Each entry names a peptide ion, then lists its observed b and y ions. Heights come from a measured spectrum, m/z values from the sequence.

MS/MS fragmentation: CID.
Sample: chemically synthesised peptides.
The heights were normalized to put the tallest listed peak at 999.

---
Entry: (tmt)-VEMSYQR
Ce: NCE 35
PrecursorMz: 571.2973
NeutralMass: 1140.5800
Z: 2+
data:
- {Mz: 175.119, relInt: 250, assignment: "y1"}
- {Mz: 303.178, relInt: 44, assignment: "y2"}
- {Mz: 329.239, relInt: 367, assignment: "b1"}
- {Mz: 458.281, relInt: 823, assignment: "b2"}
- {Mz: 466.241, relInt: 118, assignment: "y3"}
- {Mz: 553.273, relInt: 543, assignment: "y4"}
- {Mz: 589.322, relInt: 397, assignment: "b3"}
- {Mz: 676.354, relInt: 999, assignment: "b4"}
- {Mz: 684.313, relInt: 793, assignment: "y5"}
- {Mz: 813.356, relInt: 867, assignment: "y6"}
- {Mz: 839.417, relInt: 676, assignment: "b5"}
- {Mz: 967.476, relInt: 779, assignment: "b6"}

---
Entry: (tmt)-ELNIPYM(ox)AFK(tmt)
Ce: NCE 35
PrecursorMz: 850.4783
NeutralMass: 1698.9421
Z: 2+
data:
- {Mz: 359.213, relInt: 110, assignment: "b1"}
- {Mz: 376.276, relInt: 110, assignment: "y1"}
- {Mz: 472.297, relInt: 110, assignment: "b2"}
- {Mz: 501.270, relInt: 20, assignment: "y6++"}
- {Mz: 523.344, relInt: 80, assignment: "y2"}
- {Mz: 557.812, relInt: 50, assignment: "y7++"}
- {Mz: 586.340, relInt: 519, assignment: "b3"}
- {Mz: 594.381, relInt: 100, assignment: "y3"}
- {Mz: 671.376, relInt: 250, assignment: "y9++"}
- {Mz: 699.424, relInt: 999, assignment: "b4"}
- {Mz: 741.417, relInt: 40, assignment: "y4"}
- {Mz: 796.477, relInt: 60, assignment: "b5"}
- {Mz: 904.480, relInt: 50, assignment: "y5"}
- {Mz: 959.540, relInt: 50, assignment: "b6"}
- {Mz: 1001.533, relInt: 779, assignment: "y6"}
- {Mz: 1106.575, relInt: 40, assignment: "b7"}
- {Mz: 1114.617, relInt: 90, assignment: "y7"}
- {Mz: 1177.612, relInt: 20, assignment: "b8"}
- {Mz: 1228.660, relInt: 80, assignment: "y8"}
- {Mz: 1324.681, relInt: 60, assignment: "b9"}
- {Mz: 1341.744, relInt: 60, assignment: "y9"}

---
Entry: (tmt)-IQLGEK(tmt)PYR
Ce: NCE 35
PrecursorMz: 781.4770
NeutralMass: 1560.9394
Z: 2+
data:
- {Mz: 343.254, relInt: 450, assignment: "b1"}
- {Mz: 396.750, relInt: 20, assignment: "y4++"}
- {Mz: 435.235, relInt: 260, assignment: "y3"}
- {Mz: 471.313, relInt: 589, assignment: "b2"}
- {Mz: 489.782, relInt: 20, assignment: "y6++"}
- {Mz: 546.324, relInt: 80, assignment: "y7++"}
- {Mz: 564.363, relInt: 240, assignment: "b6++"}
- {Mz: 584.397, relInt: 280, assignment: "b3"}
- {Mz: 610.353, relInt: 180, assignment: "y8++"}
- {Mz: 612.889, relInt: 10, assignment: "b7++"}
- {Mz: 641.418, relInt: 140, assignment: "b4"}
- {Mz: 694.421, relInt: 290, assignment: "b8++"}
- {Mz: 770.461, relInt: 679, assignment: "b5"}
- {Mz: 792.493, relInt: 999, assignment: "y4"}
- {Mz: 921.536, relInt: 90, assignment: "y5"}
- {Mz: 978.557, relInt: 519, assignment: "y6"}
- {Mz: 1091.641, relInt: 420, assignment: "y7"}
- {Mz: 1127.719, relInt: 310, assignment: "b6"}
- {Mz: 1219.700, relInt: 649, assignment: "y8"}
- {Mz: 1224.772, relInt: 10, assignment: "b7"}
- {Mz: 1387.835, relInt: 250, assignment: "b8"}

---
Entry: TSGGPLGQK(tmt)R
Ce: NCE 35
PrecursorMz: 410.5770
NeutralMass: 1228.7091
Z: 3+
data:
- {Mz: 175.119, relInt: 20, assignment: "y1"}
- {Mz: 189.087, relInt: 80, assignment: "b2"}
- {Mz: 303.130, relInt: 20, assignment: "b4"}
- {Mz: 359.232, relInt: 30, assignment: "y4++"}
- {Mz: 400.183, relInt: 10, assignment: "b5"}
- {Mz: 464.301, relInt: 90, assignment: "y6++"}
- {Mz: 492.811, relInt: 90, assignment: "y7++"}
- {Mz: 513.267, relInt: 10, assignment: "b6"}
- {Mz: 521.322, relInt: 999, assignment: "y8++"}
- {Mz: 528.306, relInt: 20, assignment: "b9++"}
- {Mz: 564.838, relInt: 130, assignment: "y9++"}
- {Mz: 570.288, relInt: 30, assignment: "b7"}

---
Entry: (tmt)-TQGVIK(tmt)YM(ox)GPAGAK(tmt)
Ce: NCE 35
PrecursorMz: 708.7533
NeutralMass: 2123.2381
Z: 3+
data:
- {Mz: 331.218, relInt: 192, assignment: "b1"}
- {Mz: 336.716, relInt: 38, assignment: "y5++"}
- {Mz: 365.226, relInt: 38, assignment: "y6++"}
- {Mz: 376.276, relInt: 403, assignment: "y1"}
- {Mz: 447.313, relInt: 135, assignment: "y2"}
- {Mz: 459.276, relInt: 173, assignment: "b2"}
- {Mz: 504.334, relInt: 403, assignment: "y3"}
- {Mz: 516.298, relInt: 154, assignment: "b3"}
- {Mz: 520.276, relInt: 19, assignment: "y8++"}
- {Mz: 543.358, relInt: 768, assignment: "b6++"}
- {Mz: 575.371, relInt: 154, assignment: "y4"}
- {Mz: 615.366, relInt: 365, assignment: "b4"}
- {Mz: 624.889, relInt: 749, assignment: "b7++"}
- {Mz: 672.424, relInt: 960, assignment: "y5"}
- {Mz: 698.905, relInt: 538, assignment: "y9++"}
- {Mz: 726.918, relInt: 192, assignment: "b9++"}
- {Mz: 728.450, relInt: 307, assignment: "b5"}
- {Mz: 729.446, relInt: 999, assignment: "y6"}
- {Mz: 755.447, relInt: 327, assignment: "y10++"}
- {Mz: 775.444, relInt: 38, assignment: "b10++"}
- {Mz: 804.981, relInt: 58, assignment: "y11++"}
- {Mz: 810.963, relInt: 288, assignment: "b11++"}
- {Mz: 833.492, relInt: 327, assignment: "y12++"}
- {Mz: 839.474, relInt: 154, assignment: "b12++"}
- {Mz: 874.992, relInt: 211, assignment: "b13++"}
- {Mz: 876.481, relInt: 173, assignment: "y7"}
- {Mz: 897.521, relInt: 307, assignment: "y13++"}
- {Mz: 1039.544, relInt: 135, assignment: "y8"}
- {Mz: 1085.708, relInt: 58, assignment: "b6"}
- {Mz: 1248.772, relInt: 38, assignment: "b7"}

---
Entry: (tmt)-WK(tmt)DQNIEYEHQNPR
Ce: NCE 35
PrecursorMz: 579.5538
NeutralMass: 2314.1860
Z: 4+
data:
- {Mz: 175.119, relInt: 31, assignment: "y1"}
- {Mz: 272.172, relInt: 78, assignment: "y2"}
- {Mz: 326.170, relInt: 234, assignment: "y5++"}
- {Mz: 386.215, relInt: 140, assignment: "y3"}
- {Mz: 387.257, relInt: 109, assignment: "b2++"}
- {Mz: 395.860, relInt: 62, assignment: "y9+++"}
- {Mz: 416.250, relInt: 31, assignment: "b1"}
- {Mz: 444.771, relInt: 609, assignment: "b3++"}
- {Mz: 472.223, relInt: 265, assignment: "y7++"}
- {Mz: 476.560, relInt: 16, assignment: "y11+++"}
- {Mz: 508.800, relInt: 172, assignment: "b4++"}
- {Mz: 514.273, relInt: 453, assignment: "y4"}
- {Mz: 565.822, relInt: 624, assignment: "b5++"}
- {Mz: 593.286, relInt: 31, assignment: "y9++"}
- {Mz: 601.314, relInt: 312, assignment: "b10+++"}
- {Mz: 622.364, relInt: 328, assignment: "b6++"}
- {Mz: 633.989, relInt: 94, assignment: "y13+++"}
- {Mz: 644.000, relInt: 203, assignment: "b11+++"}
- {Mz: 650.307, relInt: 16, assignment: "y10++"}
- {Mz: 651.332, relInt: 312, assignment: "y5"}
- {Mz: 682.014, relInt: 172, assignment: "b12+++"}
- {Mz: 686.885, relInt: 999, assignment: "b7++"}
- {Mz: 714.337, relInt: 328, assignment: "y11++"}
- {Mz: 768.417, relInt: 312, assignment: "b8++"}
- {Mz: 771.850, relInt: 31, assignment: "y12++"}
- {Mz: 773.507, relInt: 16, assignment: "b2"}
- {Mz: 780.375, relInt: 109, assignment: "y6"}
- {Mz: 832.938, relInt: 671, assignment: "b9++"}
- {Mz: 888.534, relInt: 31, assignment: "b3"}
- {Mz: 901.467, relInt: 31, assignment: "b10++"}
- {Mz: 943.438, relInt: 125, assignment: "y7"}
- {Mz: 1072.481, relInt: 47, assignment: "y8"}

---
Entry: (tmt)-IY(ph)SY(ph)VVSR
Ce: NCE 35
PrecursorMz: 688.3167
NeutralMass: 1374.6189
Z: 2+
data:
- {Mz: 230.648, relInt: 440, assignment: "y4++"}
- {Mz: 262.151, relInt: 440, assignment: "y2"}
- {Mz: 343.254, relInt: 549, assignment: "b1"}
- {Mz: 361.219, relInt: 350, assignment: "y3"}
- {Mz: 395.678, relInt: 30, assignment: "y6++"}
- {Mz: 460.288, relInt: 160, assignment: "y4"}
- {Mz: 517.193, relInt: 60, assignment: "y7++"}
- {Mz: 586.284, relInt: 330, assignment: "b2"}
- {Mz: 673.316, relInt: 310, assignment: "b3"}
- {Mz: 703.317, relInt: 40, assignment: "y5"}
- {Mz: 790.349, relInt: 260, assignment: "y6"}
- {Mz: 916.346, relInt: 170, assignment: "b4"}
- {Mz: 1015.414, relInt: 779, assignment: "b5"}
- {Mz: 1033.379, relInt: 639, assignment: "y7"}
- {Mz: 1114.482, relInt: 999, assignment: "b6"}
- {Mz: 1201.515, relInt: 210, assignment: "b7"}

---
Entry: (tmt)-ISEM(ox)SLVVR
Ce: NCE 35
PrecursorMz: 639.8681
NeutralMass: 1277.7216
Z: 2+
data:
- {Mz: 274.187, relInt: 65, assignment: "y2"}
- {Mz: 287.190, relInt: 65, assignment: "y5++"}
- {Mz: 343.254, relInt: 921, assignment: "b1"}
- {Mz: 360.707, relInt: 78, assignment: "y6++"}
- {Mz: 373.256, relInt: 78, assignment: "y3"}
- {Mz: 430.286, relInt: 260, assignment: "b2"}
- {Mz: 486.340, relInt: 182, assignment: "y4"}
- {Mz: 559.329, relInt: 934, assignment: "b3"}
- {Mz: 573.372, relInt: 441, assignment: "y5"}
- {Mz: 706.364, relInt: 130, assignment: "b4"}
- {Mz: 720.407, relInt: 441, assignment: "y6"}
- {Mz: 793.396, relInt: 272, assignment: "b5"}
- {Mz: 849.450, relInt: 143, assignment: "y7"}
- {Mz: 906.480, relInt: 467, assignment: "b6"}
- {Mz: 936.482, relInt: 999, assignment: "y8"}
- {Mz: 1005.549, relInt: 636, assignment: "b7"}
- {Mz: 1104.617, relInt: 675, assignment: "b8"}

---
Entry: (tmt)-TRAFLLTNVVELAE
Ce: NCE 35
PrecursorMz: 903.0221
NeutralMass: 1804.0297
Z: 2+
data:
- {Mz: 516.824, relInt: 10, assignment: "b7++"}
- {Mz: 573.845, relInt: 150, assignment: "b8++"}
- {Mz: 623.379, relInt: 160, assignment: "b9++"}
- {Mz: 672.914, relInt: 230, assignment: "b10++"}
- {Mz: 705.424, relInt: 10, assignment: "b4"}
- {Mz: 737.917, relInt: 999, assignment: "y13++"}
- {Mz: 793.977, relInt: 609, assignment: "b12++"}
- {Mz: 818.509, relInt: 30, assignment: "b5"}
- {Mz: 829.496, relInt: 440, assignment: "b13++"}
- {Mz: 931.593, relInt: 40, assignment: "b6"}
- {Mz: 1032.640, relInt: 20, assignment: "b7"}
- {Mz: 1146.683, relInt: 30, assignment: "b8"}
- {Mz: 1245.752, relInt: 50, assignment: "b9"}
- {Mz: 1344.820, relInt: 60, assignment: "b10"}
- {Mz: 1473.863, relInt: 40, assignment: "b11"}
- {Mz: 1474.826, relInt: 20, assignment: "y13"}

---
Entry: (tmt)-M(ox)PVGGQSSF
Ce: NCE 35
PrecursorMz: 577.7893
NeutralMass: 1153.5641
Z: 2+
data:
- {Mz: 253.118, relInt: 333, assignment: "y2"}
- {Mz: 340.150, relInt: 389, assignment: "y3"}
- {Mz: 377.206, relInt: 999, assignment: "b1"}
- {Mz: 468.209, relInt: 222, assignment: "y4"}
- {Mz: 525.230, relInt: 167, assignment: "y5"}
- {Mz: 582.252, relInt: 55, assignment: "y6"}
- {Mz: 630.348, relInt: 222, assignment: "b4"}
- {Mz: 687.370, relInt: 111, assignment: "b5"}
- {Mz: 778.373, relInt: 944, assignment: "y8"}
- {Mz: 815.428, relInt: 999, assignment: "b6"}
- {Mz: 902.460, relInt: 666, assignment: "b7"}
- {Mz: 989.492, relInt: 167, assignment: "b8"}

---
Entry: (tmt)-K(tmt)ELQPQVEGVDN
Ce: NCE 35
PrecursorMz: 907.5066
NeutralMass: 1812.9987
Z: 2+
data:
- {Mz: 533.220, relInt: 20, assignment: "y5"}
- {Mz: 587.428, relInt: 50, assignment: "b1"}
- {Mz: 591.866, relInt: 200, assignment: "b6++"}
- {Mz: 632.289, relInt: 30, assignment: "y6"}
- {Mz: 641.400, relInt: 240, assignment: "b7++"}
- {Mz: 705.922, relInt: 410, assignment: "b8++"}
- {Mz: 716.471, relInt: 70, assignment: "b2"}
- {Mz: 734.432, relInt: 330, assignment: "b9++"}
- {Mz: 783.966, relInt: 559, assignment: "b10++"}
- {Mz: 829.555, relInt: 110, assignment: "b3"}
- {Mz: 841.480, relInt: 999, assignment: "b11++"}
- {Mz: 857.400, relInt: 180, assignment: "y8"}
- {Mz: 957.613, relInt: 719, assignment: "b4"}
- {Mz: 1182.725, relInt: 70, assignment: "b6"}
- {Mz: 1281.793, relInt: 110, assignment: "b7"}
- {Mz: 1410.836, relInt: 20, assignment: "b8"}

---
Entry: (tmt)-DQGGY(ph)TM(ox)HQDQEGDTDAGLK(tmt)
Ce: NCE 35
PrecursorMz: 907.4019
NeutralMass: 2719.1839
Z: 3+
data:
- {Mz: 345.197, relInt: 50, assignment: "b1"}
- {Mz: 376.276, relInt: 50, assignment: "y1"}
- {Mz: 473.256, relInt: 20, assignment: "b2"}
- {Mz: 489.360, relInt: 20, assignment: "y2"}
- {Mz: 530.277, relInt: 10, assignment: "b3"}
- {Mz: 546.381, relInt: 70, assignment: "y3"}
- {Mz: 608.239, relInt: 30, assignment: "b8++"}
- {Mz: 617.418, relInt: 220, assignment: "y4"}
- {Mz: 631.825, relInt: 10, assignment: "y10++"}
- {Mz: 672.268, relInt: 100, assignment: "b9++"}
- {Mz: 689.338, relInt: 30, assignment: "y11++"}
- {Mz: 729.782, relInt: 200, assignment: "b10++"}
- {Mz: 732.445, relInt: 80, assignment: "y5"}
- {Mz: 753.368, relInt: 30, assignment: "y12++"}
- {Mz: 793.811, relInt: 80, assignment: "b11++"}
- {Mz: 821.897, relInt: 60, assignment: "y13++"}
- {Mz: 830.328, relInt: 30, assignment: "b5"}
- {Mz: 833.493, relInt: 190, assignment: "y6"}
- {Mz: 858.332, relInt: 130, assignment: "b12++"}
- {Mz: 886.843, relInt: 999, assignment: "b13++"}
- {Mz: 895.415, relInt: 80, assignment: "y14++"}
- {Mz: 931.376, relInt: 20, assignment: "b6"}
- {Mz: 944.356, relInt: 120, assignment: "b14++"}
- {Mz: 945.939, relInt: 20, assignment: "y15++"}
- {Mz: 948.520, relInt: 30, assignment: "y7"}
- {Mz: 994.880, relInt: 20, assignment: "b15++"}
- {Mz: 1005.541, relInt: 170, assignment: "y8"}
- {Mz: 1052.394, relInt: 190, assignment: "b16++"}
- {Mz: 1078.411, relInt: 40, assignment: "b7"}
- {Mz: 1087.912, relInt: 50, assignment: "b17++"}
- {Mz: 1116.423, relInt: 60, assignment: "b18++"}
- {Mz: 1124.475, relInt: 20, assignment: "y18++"}
- {Mz: 1134.584, relInt: 60, assignment: "y9"}
- {Mz: 1172.965, relInt: 30, assignment: "b19++"}
- {Mz: 1215.470, relInt: 30, assignment: "b8"}
- {Mz: 1262.643, relInt: 50, assignment: "y10"}
- {Mz: 1377.670, relInt: 60, assignment: "y11"}
- {Mz: 1458.556, relInt: 10, assignment: "b10"}
- {Mz: 1505.728, relInt: 20, assignment: "y12"}